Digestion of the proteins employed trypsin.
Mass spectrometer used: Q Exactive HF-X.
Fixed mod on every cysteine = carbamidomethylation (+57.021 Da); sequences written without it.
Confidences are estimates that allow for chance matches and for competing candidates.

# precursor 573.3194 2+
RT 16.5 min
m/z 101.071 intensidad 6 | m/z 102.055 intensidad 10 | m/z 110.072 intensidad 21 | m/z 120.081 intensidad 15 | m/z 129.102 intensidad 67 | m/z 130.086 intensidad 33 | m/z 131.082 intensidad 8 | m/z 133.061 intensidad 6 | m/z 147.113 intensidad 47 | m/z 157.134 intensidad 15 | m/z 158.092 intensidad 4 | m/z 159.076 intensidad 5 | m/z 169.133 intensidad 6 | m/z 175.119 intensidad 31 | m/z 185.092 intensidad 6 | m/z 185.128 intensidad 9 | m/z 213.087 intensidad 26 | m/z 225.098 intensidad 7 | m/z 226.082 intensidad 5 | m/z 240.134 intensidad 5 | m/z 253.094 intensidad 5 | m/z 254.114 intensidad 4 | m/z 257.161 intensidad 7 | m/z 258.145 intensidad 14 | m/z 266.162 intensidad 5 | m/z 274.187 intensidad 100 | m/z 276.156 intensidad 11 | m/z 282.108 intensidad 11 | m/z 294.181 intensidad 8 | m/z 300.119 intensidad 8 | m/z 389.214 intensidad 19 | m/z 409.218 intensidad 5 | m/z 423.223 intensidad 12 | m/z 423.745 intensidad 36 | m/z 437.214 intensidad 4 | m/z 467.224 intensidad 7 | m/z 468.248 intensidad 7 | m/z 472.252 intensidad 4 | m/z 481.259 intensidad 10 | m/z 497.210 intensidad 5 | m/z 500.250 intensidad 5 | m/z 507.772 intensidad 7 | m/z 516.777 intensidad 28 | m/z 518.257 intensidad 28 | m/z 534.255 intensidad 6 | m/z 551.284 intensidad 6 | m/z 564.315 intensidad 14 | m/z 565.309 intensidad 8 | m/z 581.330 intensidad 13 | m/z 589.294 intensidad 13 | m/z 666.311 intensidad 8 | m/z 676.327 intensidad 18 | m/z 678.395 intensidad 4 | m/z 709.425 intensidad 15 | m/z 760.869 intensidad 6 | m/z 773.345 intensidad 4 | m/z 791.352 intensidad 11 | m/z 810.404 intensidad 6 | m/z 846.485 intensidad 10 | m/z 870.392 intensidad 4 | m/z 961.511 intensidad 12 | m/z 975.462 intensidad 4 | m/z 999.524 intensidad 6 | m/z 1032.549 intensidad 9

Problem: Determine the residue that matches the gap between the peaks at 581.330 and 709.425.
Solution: The two peaks differ by 128.095; this matches lysine (K), residue mass 128.095.

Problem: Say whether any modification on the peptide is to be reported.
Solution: None.

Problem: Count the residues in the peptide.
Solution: The peptide is 10 residues long.

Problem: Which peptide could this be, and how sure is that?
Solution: IADHKLSSFK
Assignment confidence: 99%

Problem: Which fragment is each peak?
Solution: 110.072 (H immonium), 120.081 (F immonium), 129.102 (y1-18), 130.086 (y1-17), 147.113 (y1), 157.134 (a2), 185.128 (b2), 294.181 (y2), 409.218 (a4), 423.745 (y7^2), 437.214 (b4), 468.248 (y4), 472.252 (y8-18^2), 481.259 (y8^2), 507.772 (y9-18^2), 516.777 (y9^2), 564.315 (precursor-18^2), 565.309 (b5), 581.330 (y5), 678.395 (b6), 709.425 (y6), 846.485 (y7), 961.511 (y8), 999.524 (b9), 1032.549 (y9)